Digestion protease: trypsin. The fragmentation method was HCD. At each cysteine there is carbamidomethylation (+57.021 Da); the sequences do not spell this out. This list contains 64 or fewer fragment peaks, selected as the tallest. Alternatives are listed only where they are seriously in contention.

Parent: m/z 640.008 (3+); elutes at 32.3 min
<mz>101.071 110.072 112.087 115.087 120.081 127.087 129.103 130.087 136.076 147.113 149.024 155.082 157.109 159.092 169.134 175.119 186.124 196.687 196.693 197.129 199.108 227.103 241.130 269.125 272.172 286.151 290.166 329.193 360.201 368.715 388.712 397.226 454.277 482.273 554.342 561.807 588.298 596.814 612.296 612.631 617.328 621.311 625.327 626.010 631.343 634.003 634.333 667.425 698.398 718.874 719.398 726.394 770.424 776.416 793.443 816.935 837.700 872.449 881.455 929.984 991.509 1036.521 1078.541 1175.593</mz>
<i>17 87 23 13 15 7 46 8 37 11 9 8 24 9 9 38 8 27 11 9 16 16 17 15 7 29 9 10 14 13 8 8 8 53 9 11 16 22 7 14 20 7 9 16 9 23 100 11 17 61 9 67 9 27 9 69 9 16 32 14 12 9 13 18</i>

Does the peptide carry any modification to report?
No modification to report.

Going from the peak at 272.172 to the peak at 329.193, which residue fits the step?
The residue mass of glycine (G) is 57.021, which matches the gap of 57.021.

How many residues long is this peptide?
Its length is 19 residues.

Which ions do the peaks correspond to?
175.12 -> y1+ | 272.17 -> y2+ | 329.19 -> y3+ | 368.72 -> y7++ | 793.44 -> y8+ | 397.23 -> y8++ | 596.81 -> y13++ | 718.87 -> y15++ | 816.94 -> y17++ | 881.46 -> y18++ | 286.15 -> b2+ | 482.27 -> b4+ | 290.17 -> b5++ | 726.39 -> b6+ | 872.45 -> b18++ | 157.11 -> y1-H2O+ | 719.40 -> y7-NH3+ | 360.20 -> y7-NH3++ | 776.42 -> y8-NH3+ | 388.71 -> y8-NH3++ | 991.51 -> y11-NH3+ | 1078.54 -> y12-NH3+ | 1175.59 -> y13-NH3+ | 588.30 -> y13-NH3++ | 269.13 -> b2-NH3+ | 1036.52 -> b10-H2O+ | 454.28 -> a4+ | 698.40 -> a6+ | 634.00 -> precursor-H2O+++ | 634.33 -> precursor-NH3+++ | 127.09 -> int(GP-CO) | 155.08 -> int(GP) | 169.13 -> int(PV-CO) | 197.13 -> int(PV) | 199.11 -> int(EP-CO) | 227.10 -> int(EP) | 112.09 -> imm R-NH3 | 120.08 -> imm F

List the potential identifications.
REPVPFPSGSAGPGPRGPR (99%)